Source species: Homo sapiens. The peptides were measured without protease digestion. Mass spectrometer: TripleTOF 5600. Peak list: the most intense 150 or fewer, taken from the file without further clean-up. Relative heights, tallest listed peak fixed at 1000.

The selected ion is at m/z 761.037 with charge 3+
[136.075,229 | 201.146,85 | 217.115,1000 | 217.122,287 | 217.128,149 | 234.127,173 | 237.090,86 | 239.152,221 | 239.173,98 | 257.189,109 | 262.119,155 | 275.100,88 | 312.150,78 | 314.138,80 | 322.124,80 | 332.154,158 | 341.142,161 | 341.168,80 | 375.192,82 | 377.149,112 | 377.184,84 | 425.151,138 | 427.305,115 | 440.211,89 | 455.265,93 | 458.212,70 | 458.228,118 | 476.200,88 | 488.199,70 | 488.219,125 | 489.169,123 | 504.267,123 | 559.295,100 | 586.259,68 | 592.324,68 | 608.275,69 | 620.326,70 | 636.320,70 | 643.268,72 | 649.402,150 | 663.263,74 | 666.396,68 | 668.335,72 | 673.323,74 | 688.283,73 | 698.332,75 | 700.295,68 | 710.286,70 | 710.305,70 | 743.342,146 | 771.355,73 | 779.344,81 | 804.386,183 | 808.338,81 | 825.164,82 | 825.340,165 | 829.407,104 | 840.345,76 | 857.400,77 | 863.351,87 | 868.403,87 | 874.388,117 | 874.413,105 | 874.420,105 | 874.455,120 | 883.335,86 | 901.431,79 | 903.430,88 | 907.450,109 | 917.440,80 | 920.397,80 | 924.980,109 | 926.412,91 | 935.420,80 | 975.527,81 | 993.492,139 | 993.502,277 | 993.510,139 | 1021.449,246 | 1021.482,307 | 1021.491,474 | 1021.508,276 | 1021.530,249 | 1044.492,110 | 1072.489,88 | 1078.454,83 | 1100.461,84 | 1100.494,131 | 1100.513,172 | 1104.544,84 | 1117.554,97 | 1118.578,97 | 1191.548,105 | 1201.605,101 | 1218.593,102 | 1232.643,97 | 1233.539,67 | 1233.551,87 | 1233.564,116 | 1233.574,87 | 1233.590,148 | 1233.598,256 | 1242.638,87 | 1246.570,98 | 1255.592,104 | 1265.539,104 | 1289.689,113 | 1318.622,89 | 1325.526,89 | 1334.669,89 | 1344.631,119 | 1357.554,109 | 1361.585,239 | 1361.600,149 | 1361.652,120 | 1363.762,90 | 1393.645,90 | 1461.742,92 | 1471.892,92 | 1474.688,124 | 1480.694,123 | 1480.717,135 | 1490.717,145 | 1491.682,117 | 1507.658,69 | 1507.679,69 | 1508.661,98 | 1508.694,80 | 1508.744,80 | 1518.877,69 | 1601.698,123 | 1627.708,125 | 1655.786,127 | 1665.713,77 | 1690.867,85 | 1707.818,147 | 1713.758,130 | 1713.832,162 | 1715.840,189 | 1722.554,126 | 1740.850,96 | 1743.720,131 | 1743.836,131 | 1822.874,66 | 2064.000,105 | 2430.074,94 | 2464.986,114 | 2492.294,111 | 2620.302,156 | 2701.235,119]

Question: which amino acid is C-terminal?
The residue is threonine (T).

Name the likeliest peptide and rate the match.
NFDLNRNFPDQFVQITDPT
Match confidence: 0.99

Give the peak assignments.
217.115  y2
234.127  a2
262.119  b2
314.138  y3-H2O
332.154  y3
341.142  int(PDQ)
377.149  b3
458.228  int(QITD)
488.219  int(FPDQ)
586.259  b5-H2O
608.275  b10-H2O++
743.342  b6-NH3
804.386  b13++
857.400  b7-NH3
868.403  b14++
874.420  b7
903.430  y8-NH3
924.980  b15++
993.492  a8
1021.482  b8
1072.489  b18-H2O++
1100.513  b9-H2O
1118.578  b9
1233.564  b10
1242.638  y11-H2O
1344.631  b11-NH3
1361.600  b11
1480.694  a12
1490.717  b12-H2O
1491.682  b12-NH3
1508.661  b12

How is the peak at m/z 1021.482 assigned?
For m/z 1021.482, the assignment is b8: the first 8 residues (NFDLNRNF), charge 1+.

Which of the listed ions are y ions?
y2 and y3.